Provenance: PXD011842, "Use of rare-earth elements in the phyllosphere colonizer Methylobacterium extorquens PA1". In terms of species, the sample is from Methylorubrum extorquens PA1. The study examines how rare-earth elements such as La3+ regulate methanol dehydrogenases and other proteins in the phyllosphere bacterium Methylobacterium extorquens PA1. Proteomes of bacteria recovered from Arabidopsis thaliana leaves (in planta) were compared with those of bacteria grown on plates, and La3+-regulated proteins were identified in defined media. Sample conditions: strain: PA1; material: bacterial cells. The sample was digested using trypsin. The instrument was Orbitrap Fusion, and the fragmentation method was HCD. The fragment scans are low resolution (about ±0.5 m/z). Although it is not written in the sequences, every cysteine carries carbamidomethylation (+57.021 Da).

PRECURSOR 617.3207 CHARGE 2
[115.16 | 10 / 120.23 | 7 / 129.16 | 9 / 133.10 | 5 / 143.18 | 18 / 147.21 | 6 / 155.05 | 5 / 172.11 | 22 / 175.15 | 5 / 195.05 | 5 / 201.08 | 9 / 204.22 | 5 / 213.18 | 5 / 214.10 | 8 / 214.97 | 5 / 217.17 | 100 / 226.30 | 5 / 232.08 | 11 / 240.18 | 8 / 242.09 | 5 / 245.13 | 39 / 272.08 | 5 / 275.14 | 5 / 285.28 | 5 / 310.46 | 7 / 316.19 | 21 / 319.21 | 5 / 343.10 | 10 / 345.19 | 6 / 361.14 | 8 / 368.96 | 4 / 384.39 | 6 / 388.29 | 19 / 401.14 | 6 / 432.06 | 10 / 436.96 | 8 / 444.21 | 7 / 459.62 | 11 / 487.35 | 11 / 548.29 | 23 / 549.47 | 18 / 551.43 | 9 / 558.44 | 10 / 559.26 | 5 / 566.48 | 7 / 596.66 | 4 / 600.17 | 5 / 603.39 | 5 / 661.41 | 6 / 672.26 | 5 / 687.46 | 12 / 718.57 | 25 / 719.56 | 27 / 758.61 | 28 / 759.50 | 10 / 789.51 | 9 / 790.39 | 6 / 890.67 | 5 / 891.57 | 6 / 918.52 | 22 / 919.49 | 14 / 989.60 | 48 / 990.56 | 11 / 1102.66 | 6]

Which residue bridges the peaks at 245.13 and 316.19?
A residue mass of 71.04, that of alanine (A), matches the observed gap of 71.06.

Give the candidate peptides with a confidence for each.
MLACAEAVLQK [99%]

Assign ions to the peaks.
[(217.17, "a2"), (989.60, "y9"), (245.13, "b2"), (758.61, "y7"), (918.52, "y8"), (316.19, "b3"), (388.29, "y3"), (919.49, "y8 M+1"), (687.46, "y6"), (990.56, "y9 M+1"), (487.35, "y4"), (558.44, "y5"), (759.50, "y7 M+1"), (129.16, "y1-H2O"), (1102.66, "y10"), (147.21, "y1"), (275.14, "y2"), (559.26, "y5 M+1")]

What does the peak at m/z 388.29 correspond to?
m/z 388.29 = y3; the last 3 residues (LQK), charge 1+.

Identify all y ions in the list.
y1, y2, y3, y4, y5, y6, y7, y8, y9 and y10.

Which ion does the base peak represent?
You are looking at a2 at m/z 217.17, which corresponds to the first 2 residues (ML), charge 1+, minus CO.

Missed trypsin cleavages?
Missed cleavages: none.